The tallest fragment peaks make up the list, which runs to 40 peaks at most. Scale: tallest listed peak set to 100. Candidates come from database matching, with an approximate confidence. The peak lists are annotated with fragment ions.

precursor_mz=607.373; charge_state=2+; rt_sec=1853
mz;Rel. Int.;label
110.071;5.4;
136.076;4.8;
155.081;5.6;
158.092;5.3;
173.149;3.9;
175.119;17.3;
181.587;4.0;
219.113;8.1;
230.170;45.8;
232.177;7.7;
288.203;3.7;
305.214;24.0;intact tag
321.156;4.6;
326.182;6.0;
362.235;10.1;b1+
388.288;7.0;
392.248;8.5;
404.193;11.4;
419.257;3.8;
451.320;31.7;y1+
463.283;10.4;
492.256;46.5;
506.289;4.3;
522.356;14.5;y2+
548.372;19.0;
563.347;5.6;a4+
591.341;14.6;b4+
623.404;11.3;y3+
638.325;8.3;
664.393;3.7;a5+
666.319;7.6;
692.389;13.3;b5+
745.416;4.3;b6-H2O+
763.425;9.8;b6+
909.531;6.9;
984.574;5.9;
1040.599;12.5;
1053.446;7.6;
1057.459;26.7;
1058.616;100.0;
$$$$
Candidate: (+304.21)-GASATAK(+304.21)
Conf.: 95%
Other contenders: nothing close
Formula: C40[13C]14H94N10[15N]4O16
Calculated monoisotopic mass: 1212.7323 Da
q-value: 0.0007
Organism: Mus musculus
Residues the ladder does not order: A2-A4

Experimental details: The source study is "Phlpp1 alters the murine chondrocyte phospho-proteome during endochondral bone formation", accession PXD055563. Source species: Mus musculus. Sample conditions: material: chondrocytes; extract: total protein (unenriched); fraction: 06. The proteins had been digested by trypsin. Measured on Orbitrap Fusion Lumos.